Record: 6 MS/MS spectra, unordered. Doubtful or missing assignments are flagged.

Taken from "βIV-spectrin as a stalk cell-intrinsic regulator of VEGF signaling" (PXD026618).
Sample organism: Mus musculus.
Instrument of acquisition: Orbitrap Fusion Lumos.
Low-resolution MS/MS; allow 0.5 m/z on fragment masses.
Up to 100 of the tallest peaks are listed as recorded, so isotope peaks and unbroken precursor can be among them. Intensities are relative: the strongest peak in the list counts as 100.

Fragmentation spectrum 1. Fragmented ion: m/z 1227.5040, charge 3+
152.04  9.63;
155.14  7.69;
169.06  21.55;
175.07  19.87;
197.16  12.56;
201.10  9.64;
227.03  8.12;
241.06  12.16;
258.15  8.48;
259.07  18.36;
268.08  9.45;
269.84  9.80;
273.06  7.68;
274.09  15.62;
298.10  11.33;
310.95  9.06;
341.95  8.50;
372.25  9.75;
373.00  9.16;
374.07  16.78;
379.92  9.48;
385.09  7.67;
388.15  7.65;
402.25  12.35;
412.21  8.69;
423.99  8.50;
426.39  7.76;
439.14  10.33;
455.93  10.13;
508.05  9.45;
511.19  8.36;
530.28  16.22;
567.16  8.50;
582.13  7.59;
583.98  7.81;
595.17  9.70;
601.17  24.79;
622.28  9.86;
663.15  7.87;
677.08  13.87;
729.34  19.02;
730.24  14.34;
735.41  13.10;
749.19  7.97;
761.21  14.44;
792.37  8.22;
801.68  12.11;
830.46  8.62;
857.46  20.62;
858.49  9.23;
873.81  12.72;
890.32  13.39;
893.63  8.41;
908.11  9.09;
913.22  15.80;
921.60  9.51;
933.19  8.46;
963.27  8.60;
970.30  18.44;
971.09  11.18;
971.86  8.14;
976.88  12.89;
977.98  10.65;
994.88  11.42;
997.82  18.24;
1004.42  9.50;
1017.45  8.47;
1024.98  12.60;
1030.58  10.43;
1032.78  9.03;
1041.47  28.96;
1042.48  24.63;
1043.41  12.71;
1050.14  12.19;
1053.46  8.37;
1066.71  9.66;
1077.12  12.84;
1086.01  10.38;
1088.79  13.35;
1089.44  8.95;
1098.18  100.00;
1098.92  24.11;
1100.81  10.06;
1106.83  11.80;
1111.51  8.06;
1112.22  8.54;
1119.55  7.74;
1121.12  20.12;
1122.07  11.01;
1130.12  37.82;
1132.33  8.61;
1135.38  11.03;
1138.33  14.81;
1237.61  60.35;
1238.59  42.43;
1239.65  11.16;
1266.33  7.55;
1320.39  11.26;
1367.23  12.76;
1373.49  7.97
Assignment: unassigned
Precursor neutral mass: 3679.490 Da

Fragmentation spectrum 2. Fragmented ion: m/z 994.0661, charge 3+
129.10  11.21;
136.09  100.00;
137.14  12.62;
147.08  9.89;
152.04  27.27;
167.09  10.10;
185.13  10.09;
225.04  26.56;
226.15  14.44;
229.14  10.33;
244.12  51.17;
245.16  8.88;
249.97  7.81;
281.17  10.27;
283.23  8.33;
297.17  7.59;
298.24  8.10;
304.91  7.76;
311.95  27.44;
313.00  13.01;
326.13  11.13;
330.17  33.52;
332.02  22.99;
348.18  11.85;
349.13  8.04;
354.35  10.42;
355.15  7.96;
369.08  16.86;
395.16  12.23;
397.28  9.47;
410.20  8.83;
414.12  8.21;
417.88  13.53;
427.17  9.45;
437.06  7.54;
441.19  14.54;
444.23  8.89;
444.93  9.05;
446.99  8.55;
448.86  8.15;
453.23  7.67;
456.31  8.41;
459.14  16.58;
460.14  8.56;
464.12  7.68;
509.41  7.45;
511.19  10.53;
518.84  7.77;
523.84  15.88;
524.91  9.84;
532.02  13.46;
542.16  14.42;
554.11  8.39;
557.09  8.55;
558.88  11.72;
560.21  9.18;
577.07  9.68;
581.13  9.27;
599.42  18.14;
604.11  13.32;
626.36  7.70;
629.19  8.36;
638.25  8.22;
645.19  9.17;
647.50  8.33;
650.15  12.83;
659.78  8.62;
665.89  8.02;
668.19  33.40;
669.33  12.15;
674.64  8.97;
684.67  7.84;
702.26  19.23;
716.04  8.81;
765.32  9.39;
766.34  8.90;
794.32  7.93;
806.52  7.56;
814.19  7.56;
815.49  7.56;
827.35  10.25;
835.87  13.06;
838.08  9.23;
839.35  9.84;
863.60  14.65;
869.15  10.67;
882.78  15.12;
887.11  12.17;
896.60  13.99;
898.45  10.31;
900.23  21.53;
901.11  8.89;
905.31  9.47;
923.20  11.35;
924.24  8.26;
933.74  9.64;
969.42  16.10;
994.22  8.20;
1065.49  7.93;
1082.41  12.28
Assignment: SHSES[+79.9663]ASPSALS[+79.9663]SSPNNLS[+79.9663]PTGWSQPK
Confidence: highly likely
Mods: phosphorylation on S5, phosphorylation on S12 and phosphorylation on S19 | Calculated mass: 2979.1726 Da | Precursor neutral mass: 2979.176 Da
Labelled peaks: 147.08 -> y1; 225.04 -> b2; 244.12 -> y2; 311.95 -> b3; 441.19 -> b4 or y4-H2O; 459.14 -> y4; 511.19 -> b10++; 518.84 -> b11-H3PO4++; 581.13 -> b6-H3PO4; 645.19 -> y5; 668.19 -> b7-H3PO4; 669.33 -> b7-H3PO4 13C; 702.26 -> y6; 765.32 -> b8-H3PO4; 969.42 -> y9-H3PO4; 1082.41 -> y10-H3PO4

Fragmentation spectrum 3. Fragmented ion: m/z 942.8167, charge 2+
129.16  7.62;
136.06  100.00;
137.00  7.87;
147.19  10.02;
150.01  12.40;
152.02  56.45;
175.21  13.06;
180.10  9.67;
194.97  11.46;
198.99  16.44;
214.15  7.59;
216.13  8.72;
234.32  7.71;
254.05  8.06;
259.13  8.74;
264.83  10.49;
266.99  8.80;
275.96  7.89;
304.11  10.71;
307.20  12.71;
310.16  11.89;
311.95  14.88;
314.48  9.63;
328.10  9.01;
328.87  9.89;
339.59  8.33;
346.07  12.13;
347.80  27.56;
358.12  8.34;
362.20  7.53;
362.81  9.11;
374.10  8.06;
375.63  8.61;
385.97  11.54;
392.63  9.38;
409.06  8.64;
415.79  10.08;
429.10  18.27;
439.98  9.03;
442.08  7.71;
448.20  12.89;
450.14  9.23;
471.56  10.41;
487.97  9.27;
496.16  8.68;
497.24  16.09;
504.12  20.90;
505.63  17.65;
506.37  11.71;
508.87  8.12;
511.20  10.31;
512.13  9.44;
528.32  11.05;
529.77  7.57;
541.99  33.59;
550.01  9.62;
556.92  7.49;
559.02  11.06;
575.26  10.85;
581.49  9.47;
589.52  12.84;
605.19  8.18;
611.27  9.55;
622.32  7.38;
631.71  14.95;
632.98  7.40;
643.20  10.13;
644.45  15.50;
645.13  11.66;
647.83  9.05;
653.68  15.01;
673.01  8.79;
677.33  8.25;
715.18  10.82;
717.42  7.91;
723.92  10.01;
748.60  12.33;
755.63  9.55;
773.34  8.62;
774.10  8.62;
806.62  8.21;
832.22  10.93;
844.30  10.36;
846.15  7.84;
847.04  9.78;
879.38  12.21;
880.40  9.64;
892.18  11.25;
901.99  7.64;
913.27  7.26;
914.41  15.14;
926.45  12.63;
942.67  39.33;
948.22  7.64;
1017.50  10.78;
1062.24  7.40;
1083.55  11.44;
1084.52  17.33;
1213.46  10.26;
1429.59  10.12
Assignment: unknown
Precursor neutral mass: 1883.619 Da

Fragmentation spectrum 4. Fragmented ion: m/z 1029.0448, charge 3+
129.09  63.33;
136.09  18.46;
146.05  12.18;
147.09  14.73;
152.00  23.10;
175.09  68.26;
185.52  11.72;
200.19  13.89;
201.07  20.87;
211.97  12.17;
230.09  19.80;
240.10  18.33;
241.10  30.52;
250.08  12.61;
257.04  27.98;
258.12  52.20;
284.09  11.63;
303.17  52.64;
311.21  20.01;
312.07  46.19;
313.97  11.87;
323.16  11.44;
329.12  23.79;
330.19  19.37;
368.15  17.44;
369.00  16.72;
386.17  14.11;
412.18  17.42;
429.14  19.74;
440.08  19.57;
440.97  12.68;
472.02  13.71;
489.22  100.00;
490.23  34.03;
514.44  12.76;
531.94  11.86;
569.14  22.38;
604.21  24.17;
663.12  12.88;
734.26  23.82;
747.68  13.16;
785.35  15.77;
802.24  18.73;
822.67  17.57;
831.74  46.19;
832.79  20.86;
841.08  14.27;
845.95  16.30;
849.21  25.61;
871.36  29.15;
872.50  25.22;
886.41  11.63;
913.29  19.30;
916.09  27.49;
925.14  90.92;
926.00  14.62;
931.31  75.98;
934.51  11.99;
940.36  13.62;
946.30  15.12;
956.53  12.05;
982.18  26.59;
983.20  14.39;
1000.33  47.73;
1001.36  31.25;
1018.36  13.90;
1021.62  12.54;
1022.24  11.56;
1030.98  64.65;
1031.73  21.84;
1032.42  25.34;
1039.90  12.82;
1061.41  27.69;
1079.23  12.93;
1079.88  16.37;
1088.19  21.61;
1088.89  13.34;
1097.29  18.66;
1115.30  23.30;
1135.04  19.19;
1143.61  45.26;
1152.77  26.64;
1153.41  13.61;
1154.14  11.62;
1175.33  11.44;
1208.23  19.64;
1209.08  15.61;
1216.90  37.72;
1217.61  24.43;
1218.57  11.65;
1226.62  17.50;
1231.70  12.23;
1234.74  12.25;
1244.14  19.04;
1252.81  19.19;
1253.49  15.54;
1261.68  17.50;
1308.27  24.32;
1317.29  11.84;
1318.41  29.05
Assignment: unassigned
Precursor neutral mass: 3084.113 Da

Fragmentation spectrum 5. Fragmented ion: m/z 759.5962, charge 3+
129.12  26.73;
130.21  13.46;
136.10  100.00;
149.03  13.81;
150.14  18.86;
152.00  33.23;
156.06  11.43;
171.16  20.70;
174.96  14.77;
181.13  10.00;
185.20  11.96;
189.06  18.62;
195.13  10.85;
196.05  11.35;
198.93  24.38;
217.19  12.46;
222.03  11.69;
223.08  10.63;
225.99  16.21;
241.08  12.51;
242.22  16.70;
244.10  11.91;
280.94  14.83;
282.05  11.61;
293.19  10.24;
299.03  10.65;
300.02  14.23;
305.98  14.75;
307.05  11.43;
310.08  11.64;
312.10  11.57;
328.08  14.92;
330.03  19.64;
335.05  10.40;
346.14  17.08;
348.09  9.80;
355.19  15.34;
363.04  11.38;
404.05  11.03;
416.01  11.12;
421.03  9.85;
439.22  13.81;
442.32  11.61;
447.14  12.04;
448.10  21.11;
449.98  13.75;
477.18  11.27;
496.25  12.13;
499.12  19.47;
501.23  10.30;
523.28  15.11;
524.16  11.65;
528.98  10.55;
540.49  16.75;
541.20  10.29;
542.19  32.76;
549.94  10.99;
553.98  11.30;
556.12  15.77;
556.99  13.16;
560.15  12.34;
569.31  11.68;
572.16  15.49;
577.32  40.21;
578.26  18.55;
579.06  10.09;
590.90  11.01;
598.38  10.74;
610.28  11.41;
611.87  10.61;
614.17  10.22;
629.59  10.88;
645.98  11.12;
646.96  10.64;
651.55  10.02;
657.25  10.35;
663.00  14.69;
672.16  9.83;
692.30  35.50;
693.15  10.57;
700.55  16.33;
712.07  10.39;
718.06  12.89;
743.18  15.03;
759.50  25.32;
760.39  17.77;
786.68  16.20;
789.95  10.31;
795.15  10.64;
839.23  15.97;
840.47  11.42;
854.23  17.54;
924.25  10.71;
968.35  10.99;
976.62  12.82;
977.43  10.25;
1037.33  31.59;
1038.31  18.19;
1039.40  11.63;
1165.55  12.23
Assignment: ESEENET[+79.9663]DKS[+79.9663]EFDEGSER
Confidence: highly likely
Alternatives: ES[+79.9663]EENETDKS[+79.9663]EFDEGSER (less likely)
Same sequence; the site is what is uncertain.
Mods: phosphorylation on T7 and phosphorylation on S10 | Calculated mass: 2275.7679 Da | Precursor neutral mass: 2275.767 Da
Labelled peaks, taking the likeliest candidate: 174.96 -> y1; 189.06 -> a2; 217.19 -> b2; 346.14 -> b3; 448.10 -> y4; 572.16 -> b5-NH3 or b9++; 577.32 -> y5; 578.26 -> y5 13C; 692.30 -> y6; 693.15 -> y6 13C; 839.23 -> y7; 968.35 -> y8; 1037.33 -> y9-H3PO4; 1038.31 -> y9-H3PO4 13C

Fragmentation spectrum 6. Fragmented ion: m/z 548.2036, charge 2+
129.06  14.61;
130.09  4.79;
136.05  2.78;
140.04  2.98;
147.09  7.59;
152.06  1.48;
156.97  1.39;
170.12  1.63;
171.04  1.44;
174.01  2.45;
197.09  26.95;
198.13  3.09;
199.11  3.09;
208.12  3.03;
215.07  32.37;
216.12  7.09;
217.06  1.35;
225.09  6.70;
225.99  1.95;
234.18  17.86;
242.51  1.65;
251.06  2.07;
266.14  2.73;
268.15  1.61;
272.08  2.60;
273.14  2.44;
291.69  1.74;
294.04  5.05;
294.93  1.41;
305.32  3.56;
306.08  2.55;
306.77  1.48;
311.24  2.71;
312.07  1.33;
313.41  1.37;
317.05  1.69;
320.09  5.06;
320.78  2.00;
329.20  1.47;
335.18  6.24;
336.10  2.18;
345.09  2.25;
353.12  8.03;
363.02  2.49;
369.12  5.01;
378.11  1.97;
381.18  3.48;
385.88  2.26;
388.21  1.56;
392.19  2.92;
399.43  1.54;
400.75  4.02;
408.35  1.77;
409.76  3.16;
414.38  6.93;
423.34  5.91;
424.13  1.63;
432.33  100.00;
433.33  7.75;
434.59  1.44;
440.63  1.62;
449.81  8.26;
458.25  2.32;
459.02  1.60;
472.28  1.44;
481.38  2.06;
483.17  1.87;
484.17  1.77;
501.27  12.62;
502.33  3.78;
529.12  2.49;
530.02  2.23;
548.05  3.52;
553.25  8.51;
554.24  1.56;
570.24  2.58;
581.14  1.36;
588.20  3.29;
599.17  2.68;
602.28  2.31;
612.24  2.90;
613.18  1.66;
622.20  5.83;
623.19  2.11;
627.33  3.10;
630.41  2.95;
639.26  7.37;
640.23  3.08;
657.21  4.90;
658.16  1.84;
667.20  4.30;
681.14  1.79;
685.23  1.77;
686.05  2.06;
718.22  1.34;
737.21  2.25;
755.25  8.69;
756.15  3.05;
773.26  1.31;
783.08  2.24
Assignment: EIS[+79.9663]SS[+79.9663]PTSK
Confidence: almost certain
Mods: phosphorylation on S3 and phosphorylation on S5 | Calculated mass: 1094.3934 Da | Precursor neutral mass: 1094.393 Da
Labelled peaks: 129.06 -> y1-H2O; 147.09 -> y1; 215.07 -> a2; 225.09 -> b2-H2O; 234.18 -> y2; 335.18 -> y3; 392.19 -> b3-H2O; 432.33 -> y4; 433.33 -> y4 13C; 501.27 -> y5-H3PO4; 502.33 -> y5-H3PO4 13C; 599.17 -> y5; 755.25 -> y7-H3PO4; 756.15 -> y7-H3PO4 13C